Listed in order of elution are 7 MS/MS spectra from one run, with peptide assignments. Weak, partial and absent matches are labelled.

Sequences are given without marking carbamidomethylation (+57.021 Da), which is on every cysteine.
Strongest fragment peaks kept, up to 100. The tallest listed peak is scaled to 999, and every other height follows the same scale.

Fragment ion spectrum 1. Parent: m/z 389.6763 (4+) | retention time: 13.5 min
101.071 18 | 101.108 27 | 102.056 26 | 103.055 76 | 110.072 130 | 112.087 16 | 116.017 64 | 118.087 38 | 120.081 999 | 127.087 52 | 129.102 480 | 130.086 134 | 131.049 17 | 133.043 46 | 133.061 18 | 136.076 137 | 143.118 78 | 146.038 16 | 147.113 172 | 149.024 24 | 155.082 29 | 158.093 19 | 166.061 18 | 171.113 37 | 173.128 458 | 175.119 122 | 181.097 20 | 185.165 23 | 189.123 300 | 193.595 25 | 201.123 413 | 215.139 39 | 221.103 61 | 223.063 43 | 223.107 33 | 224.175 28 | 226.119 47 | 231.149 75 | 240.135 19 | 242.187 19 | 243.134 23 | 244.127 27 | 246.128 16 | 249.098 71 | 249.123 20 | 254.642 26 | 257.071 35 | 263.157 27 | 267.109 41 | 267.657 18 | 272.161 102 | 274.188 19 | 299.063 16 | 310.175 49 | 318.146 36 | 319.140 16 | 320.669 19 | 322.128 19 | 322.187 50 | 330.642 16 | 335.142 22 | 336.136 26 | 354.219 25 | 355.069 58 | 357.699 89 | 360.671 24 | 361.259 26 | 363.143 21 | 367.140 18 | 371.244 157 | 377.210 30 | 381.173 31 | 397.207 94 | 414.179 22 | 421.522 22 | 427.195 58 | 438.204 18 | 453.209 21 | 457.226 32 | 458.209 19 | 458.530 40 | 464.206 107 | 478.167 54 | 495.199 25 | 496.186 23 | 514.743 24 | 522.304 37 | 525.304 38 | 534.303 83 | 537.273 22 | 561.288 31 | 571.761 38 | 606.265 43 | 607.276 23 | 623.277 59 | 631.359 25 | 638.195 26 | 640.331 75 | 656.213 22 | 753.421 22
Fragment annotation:
* 120.08 = imm F
* 129.10 = y1-H2O
* 147.11 = y1
* 136.08 = imm Y
* 130.09 = y1-NH3
* 110.07 = imm H
* 397.21 = y3
* 640.33 = y5
* 427.20 = y10+++
* 310.18 = y2
* 133.04 = imm C(cam)
* 571.76 = y9++
* 525.30 = y4
* 457.23 = y7++
* 377.21 = y6++
* 101.11 = imm K
* 263.16 = y4++
* 102.06 = imm E
* 254.64 = y4-NH3++
* 514.74 = y8++
* 753.42 = y6
* 414.18 = b3
* 249.12 = a2
* 322.13 = b5++
* 320.67 = y5++
* 367.14 = internal HND
Candidate peptides: {"FEHNDCLDKSYK": "99%"}
Neutral mass: 1554.676 Da

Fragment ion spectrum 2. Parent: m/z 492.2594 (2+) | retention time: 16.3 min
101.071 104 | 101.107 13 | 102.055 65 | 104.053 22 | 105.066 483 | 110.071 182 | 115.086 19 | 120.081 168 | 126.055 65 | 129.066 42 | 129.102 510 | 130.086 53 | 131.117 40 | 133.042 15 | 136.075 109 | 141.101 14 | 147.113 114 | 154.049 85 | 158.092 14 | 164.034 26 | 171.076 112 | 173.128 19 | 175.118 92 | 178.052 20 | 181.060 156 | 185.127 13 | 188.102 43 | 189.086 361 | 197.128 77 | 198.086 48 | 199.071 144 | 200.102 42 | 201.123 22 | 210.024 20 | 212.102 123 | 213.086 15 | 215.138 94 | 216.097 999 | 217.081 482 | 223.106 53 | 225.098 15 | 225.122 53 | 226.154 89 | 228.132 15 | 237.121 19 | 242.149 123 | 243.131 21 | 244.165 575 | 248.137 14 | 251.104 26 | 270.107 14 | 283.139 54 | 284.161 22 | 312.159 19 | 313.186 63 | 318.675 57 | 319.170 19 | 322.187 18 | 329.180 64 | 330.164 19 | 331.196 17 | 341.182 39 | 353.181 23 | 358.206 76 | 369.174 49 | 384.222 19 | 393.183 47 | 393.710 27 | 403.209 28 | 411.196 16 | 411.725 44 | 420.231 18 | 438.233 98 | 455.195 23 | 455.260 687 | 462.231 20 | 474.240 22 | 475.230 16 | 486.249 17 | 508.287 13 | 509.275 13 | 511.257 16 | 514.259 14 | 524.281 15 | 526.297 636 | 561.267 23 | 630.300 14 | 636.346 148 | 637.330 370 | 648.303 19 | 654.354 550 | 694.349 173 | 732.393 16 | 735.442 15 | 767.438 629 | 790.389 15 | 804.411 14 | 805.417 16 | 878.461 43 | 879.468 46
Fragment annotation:
* 455.26 = y4
* 526.30 = y5
* 767.44 = y7
* 244.17 = y2
* 654.35 = y6
* 129.10 = y1-H2O
* 217.08 = b2
* 637.33 = y6-NH3
* 189.09 = a2
* 199.07 = b2-H2O
* 212.10 = internal PN
* 242.15 = internal IQ
* 147.11 = y1
* 101.07 = imm Q
* 438.23 = y4-NH3
* 215.14 = internal Q(deam)I-CO
* 226.15 = y2-H2O
* 358.21 = y3
* 313.19 = internal IQA
* 283.14 = internal APN
* 130.09 = y1-NH3
* 200.10 = internal QA
* 341.18 = y3-NH3
* 243.13 = internal Q(deam)I
* 330.16 = b3
* 384.22 = y7++
* 319.17 = y6-NH3++
* 411.20 = internal QAPN
* 228.13 = y4++
* 509.28 = y5-NH3
* 101.11 = imm K
Candidate peptides: {"SQ(deam)IQAPNPK": "85%", "SQIQAPNPK picked at isotope +1": "15%"}
Neutral mass: 982.504 Da

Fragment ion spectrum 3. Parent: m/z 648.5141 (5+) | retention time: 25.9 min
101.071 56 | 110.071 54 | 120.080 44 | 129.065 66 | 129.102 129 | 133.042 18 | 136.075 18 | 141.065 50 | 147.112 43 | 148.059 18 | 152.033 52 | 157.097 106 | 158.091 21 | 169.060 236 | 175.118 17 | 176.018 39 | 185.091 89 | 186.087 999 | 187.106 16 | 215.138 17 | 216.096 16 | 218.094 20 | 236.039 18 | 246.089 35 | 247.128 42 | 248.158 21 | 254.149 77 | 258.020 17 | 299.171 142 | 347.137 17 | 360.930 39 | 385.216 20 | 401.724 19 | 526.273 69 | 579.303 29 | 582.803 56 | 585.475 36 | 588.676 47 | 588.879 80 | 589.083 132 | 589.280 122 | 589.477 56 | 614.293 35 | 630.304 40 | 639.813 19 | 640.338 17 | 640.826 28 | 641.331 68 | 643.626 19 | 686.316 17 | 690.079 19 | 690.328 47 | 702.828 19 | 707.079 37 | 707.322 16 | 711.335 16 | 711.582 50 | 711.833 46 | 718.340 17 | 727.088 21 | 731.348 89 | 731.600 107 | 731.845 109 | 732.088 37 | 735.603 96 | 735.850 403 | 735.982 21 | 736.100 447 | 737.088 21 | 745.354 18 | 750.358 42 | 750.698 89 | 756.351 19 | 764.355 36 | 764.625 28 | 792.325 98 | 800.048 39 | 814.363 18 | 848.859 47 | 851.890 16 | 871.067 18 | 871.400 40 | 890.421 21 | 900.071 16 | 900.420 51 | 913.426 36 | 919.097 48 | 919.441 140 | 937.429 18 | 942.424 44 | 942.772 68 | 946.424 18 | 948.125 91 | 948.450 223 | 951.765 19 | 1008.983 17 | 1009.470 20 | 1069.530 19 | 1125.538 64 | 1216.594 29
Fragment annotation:
* 186.09 = b2
* 169.06 = b2-NH3
* 948.45 = y25+++
* 299.17 = b3
* 919.44 = y24+++
* 589.08 = y26^5 isotope
* 129.10 = y1-H2O
* 589.28 = y26^5 2nd isotope
* 750.70 = y19+++
* 588.88 = y26^5
* 526.27 = y9-H2O++
* 641.33 = y5
* 1125.54 = y19++
* 101.07 = imm Q
* 589.48 = y26^5 3rd isotope
* 110.07 = imm H
* 900.42 = y23+++
* 690.33 = y11++
* 120.08 = imm F
* 147.11 = y1
* 750.36 = y12-NH3++
* 871.40 = y22+++
* 1216.59 = y10
* 158.09 = a2
* 248.16 = y2
* 385.22 = y3
* 756.35 = y6
* 1069.53 = y9
* 136.08 = imm Y
* 814.36 = y13-H2O++
* 718.34 = y18+++
* 851.89 = y14++
Candidate peptides: {"GQLPSGSSQFPHGQKGQ(deam)HYFGQKDQQHTK": "85%", "GQLPSGSSQFPHGQ(deam)KGQHYFGQKDQQHTK": "10%"}
Neutral mass: 3237.534 Da

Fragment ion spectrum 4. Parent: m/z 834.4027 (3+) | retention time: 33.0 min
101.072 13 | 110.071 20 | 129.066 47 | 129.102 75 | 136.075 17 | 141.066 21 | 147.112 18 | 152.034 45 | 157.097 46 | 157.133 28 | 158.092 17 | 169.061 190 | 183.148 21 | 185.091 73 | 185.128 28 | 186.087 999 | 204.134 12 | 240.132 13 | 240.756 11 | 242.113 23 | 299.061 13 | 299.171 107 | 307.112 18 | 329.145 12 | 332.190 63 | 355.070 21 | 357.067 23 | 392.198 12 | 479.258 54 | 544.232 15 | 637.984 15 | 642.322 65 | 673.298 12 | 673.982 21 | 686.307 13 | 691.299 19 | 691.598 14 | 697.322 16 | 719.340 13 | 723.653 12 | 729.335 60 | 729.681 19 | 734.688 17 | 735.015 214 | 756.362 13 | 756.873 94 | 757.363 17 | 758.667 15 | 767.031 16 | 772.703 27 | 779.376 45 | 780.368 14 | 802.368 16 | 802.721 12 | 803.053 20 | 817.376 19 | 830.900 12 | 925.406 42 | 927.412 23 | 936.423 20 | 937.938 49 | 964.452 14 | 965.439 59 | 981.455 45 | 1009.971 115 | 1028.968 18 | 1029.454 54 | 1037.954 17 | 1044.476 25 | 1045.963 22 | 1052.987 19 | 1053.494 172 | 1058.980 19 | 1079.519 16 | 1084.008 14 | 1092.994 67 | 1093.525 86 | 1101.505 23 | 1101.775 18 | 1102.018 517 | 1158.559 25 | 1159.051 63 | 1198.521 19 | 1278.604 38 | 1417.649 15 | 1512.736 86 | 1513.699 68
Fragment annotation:
* 186.09 = b2
* 1102.02 = y20++
* 735.02 = y20+++
* 169.06 = b2-NH3
* 1053.49 = y19++
* 1009.97 = y18++
* 299.17 = b3
* 756.87 = y13++
* 1093.53 = y9
* 1512.74 = y13
* 129.10 = y1-H2O
* 185.09 = internal PS
* 1092.99 = y20-H2O++
* 642.32 = y5
* 332.19 = y3
* 965.44 = y8
* 479.26 = y4
* 937.94 = y16++
* 157.10 = internal PS-CO
* 981.46 = y17++
* 779.38 = y6
* 1278.60 = y11
* 772.70 = y21+++
* 1044.48 = y19-H2O++
* 1158.56 = y21++
* 242.11 = internal PSG
* 110.07 = imm H
* 147.11 = y1
* 158.09 = a2
* 136.08 = imm Y
* 697.32 = b8-NH3
* 544.23 = internal PSGSSQ
* 240.13 = y4++
* 101.07 = imm Q
* 329.15 = internal PSGS
Candidate peptides: {"GQLPSGSSQFPHGQKGQ(deam)HYFGQK": "95%"}
Neutral mass: 2500.186 Da

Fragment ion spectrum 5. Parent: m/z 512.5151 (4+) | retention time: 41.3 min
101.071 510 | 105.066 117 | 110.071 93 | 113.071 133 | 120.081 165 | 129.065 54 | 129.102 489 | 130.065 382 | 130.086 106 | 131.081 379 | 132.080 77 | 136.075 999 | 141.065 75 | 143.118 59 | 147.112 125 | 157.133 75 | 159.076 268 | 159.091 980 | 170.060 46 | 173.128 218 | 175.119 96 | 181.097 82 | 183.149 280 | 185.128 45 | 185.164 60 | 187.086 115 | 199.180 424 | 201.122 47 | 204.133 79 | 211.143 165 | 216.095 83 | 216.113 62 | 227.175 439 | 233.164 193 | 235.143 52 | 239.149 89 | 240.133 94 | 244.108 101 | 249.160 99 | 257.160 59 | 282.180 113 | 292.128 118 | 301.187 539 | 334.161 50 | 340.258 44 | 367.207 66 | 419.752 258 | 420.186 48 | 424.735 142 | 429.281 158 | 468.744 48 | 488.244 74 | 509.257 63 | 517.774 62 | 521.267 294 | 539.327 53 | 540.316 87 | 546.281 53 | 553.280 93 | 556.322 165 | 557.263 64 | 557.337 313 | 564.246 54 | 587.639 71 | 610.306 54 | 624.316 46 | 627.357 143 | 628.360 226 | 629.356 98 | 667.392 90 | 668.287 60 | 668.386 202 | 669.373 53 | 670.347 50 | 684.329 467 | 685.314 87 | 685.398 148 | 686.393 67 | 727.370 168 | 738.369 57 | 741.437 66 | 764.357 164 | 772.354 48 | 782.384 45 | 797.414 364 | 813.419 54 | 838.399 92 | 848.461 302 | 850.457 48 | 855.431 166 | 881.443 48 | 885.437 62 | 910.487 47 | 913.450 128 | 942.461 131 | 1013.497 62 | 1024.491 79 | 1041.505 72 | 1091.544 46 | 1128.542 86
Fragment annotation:
* 136.08 = imm Y
* 159.09 = imm W
* 301.19 = y3
* 101.07 = imm Q
* 129.10 = y1-H2O
* 131.08 = a2
* 557.34 = y5
* 848.46 = y7
* 159.08 = b2
* 429.28 = y4
* 685.40 = y6
* 424.74 = y7++
* 942.46 = b17-NH3++
* 913.45 = b16-H2O++
* 147.11 = y1
* 130.09 = y1-NH3
* 540.32 = y5-NH3
* 204.13 = y2
* 141.07 = b2-H2O
* 587.64 = y15+++
* 509.26 = y8-NH3++
* 517.77 = y8++
* 1013.50 = b10
* 546.28 = y9++
* 420.19 = internal YQQ
Candidate peptides: {"ASQGIRN(deam)DLGWYQQKPGK": "70%", "ASQ(deam)GIRNDLGWYQQKPGK": "25%"}
Neutral mass: 2046.031 Da

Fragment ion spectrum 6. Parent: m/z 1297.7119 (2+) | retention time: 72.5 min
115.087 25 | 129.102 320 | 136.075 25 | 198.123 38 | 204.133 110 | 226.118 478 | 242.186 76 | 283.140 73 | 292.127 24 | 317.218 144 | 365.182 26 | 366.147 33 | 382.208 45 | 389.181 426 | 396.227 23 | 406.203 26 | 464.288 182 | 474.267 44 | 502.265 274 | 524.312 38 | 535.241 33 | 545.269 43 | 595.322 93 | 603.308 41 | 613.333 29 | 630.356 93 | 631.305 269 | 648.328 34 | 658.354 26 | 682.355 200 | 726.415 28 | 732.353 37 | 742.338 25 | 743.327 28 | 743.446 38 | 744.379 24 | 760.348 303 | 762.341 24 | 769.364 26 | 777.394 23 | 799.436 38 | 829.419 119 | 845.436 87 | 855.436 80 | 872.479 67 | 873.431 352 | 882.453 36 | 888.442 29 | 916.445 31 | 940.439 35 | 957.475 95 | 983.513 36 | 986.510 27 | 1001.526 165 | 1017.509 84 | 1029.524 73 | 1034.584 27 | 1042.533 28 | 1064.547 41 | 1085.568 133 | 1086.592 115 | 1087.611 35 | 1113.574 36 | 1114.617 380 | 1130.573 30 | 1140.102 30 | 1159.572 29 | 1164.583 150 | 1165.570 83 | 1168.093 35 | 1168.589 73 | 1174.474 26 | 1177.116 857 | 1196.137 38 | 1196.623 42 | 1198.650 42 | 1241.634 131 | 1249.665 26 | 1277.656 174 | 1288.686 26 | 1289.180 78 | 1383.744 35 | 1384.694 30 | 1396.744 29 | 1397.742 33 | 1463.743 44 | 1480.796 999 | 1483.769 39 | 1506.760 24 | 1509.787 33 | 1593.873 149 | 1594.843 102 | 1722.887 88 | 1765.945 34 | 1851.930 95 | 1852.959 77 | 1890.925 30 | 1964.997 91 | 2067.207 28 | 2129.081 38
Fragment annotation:
* 1480.80 = y13
* 1177.12 = y20++
* 226.12 = internal PQ
* 389.18 = internal PQY
* 1114.62 = b9
* 129.10 = y1-H2O
* 760.35 = internal PQYLEE
* 502.27 = internal PQYL
* 631.31 = internal PQYLE
* 682.36 = y6
* 464.29 = y4
* 1001.53 = b8
* 1593.87 = y14
* 317.22 = y3
* 1085.57 = y9
* 829.42 = y7
* 204.13 = y2
* 957.48 = y8
* 595.32 = y5
* 630.36 = b5
* 1289.18 = parent-NH3++
* 242.19 = b2
* 283.14 = internal PGQ
* 1168.59 = y20-NH3++
* 872.48 = b7
* 1463.74 = y13-NH3
* 1198.65 = y10
* 1064.55 = y18++
* 1196.14 = b20++
* 198.12 = internal PQ-CO
* 743.45 = b6
* 983.51 = b8-H2O
* 1168.09 = y20-H2O++
* 1383.74 = y12
* 1397.74 = b12 isotope
* 366.15 = internal FSM
* 535.24 = internal YLEE
* 1130.57 = b19-H2O++
* 1396.74 = b12
* 613.33 = b5-NH3
* 726.42 = b6-NH3
* 1288.69 = parent-H2O++
* 136.08 = imm Y
* 292.13 = internal QY
Candidate peptides: {"LKPQYLEELPGQLKQFSMFLGK": "99%"}
Neutral mass: 2593.409 Da

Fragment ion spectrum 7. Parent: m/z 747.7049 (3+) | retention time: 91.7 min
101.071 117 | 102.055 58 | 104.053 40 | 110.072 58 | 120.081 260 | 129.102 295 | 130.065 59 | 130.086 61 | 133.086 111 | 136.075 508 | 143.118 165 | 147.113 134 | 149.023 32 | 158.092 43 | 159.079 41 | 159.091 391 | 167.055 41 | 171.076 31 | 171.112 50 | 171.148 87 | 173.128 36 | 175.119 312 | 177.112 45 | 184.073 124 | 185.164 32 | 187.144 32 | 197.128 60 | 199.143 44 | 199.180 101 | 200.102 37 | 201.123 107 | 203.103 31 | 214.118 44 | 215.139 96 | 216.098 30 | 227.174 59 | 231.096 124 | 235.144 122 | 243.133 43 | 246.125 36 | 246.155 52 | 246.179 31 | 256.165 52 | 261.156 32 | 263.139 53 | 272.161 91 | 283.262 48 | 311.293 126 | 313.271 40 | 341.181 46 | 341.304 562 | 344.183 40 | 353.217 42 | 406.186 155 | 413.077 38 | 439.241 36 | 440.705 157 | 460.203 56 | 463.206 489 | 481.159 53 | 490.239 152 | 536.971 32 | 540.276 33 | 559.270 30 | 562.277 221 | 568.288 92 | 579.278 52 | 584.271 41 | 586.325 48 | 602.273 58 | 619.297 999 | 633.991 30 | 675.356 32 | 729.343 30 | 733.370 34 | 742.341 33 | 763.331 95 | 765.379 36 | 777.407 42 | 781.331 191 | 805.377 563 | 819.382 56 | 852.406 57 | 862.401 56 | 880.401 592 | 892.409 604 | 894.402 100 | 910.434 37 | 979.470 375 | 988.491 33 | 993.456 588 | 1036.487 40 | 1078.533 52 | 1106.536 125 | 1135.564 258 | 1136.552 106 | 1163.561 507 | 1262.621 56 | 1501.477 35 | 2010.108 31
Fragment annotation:
* 619.30 = y6
* 892.41 = y8
* 880.40 = b8
* 993.46 = y9
* 805.38 = y7
* 136.08 = imm Y
* 1163.56 = y11
* 463.21 = y4
* 159.09 = imm W
* 979.47 = b9
* 175.12 = y1
* 1135.56 = b11
* 562.28 = y5
* 781.33 = b7
* 143.12 = internal GI-CO
* 440.71 = b8++
* 406.19 = y3
* 490.24 = b9++
* 1106.54 = y10
* 235.14 = internal YV-CO
* 215.14 = internal IT
* 763.33 = b7-H2O
* 568.29 = b11++
* 272.16 = internal GIT
* 171.15 = internal VV-CO
* 197.13 = internal IT-H2O
* 102.06 = imm E
* 602.27 = y6-NH3
* 852.41 = a8
* 862.40 = b8-H2O
* 1262.62 = y12
* 460.20 = b4
* 263.14 = internal YV
* 1078.53 = b10
* 256.17 = internal VVG
* 246.16 = y2
* 171.11 = internal GI
* 214.12 = internal GVG
* 199.14 = internal VV
* 158.09 = y1-NH3
* 675.36 = b13++
* 187.14 = internal IT-CO
Candidate peptides: {"DSKESAYVVVGITSWGVGCAR": "99%"}
Neutral mass: 2240.093 Da

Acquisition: Organism of origin: Homo sapiens. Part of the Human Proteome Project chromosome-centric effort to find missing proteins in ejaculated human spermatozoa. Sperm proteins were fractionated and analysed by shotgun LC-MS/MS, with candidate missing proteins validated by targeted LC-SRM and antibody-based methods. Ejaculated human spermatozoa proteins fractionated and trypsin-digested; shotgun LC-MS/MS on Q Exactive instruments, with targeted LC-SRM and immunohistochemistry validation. Proteolysis was carried out with trypsin. Fragmentation = HCD.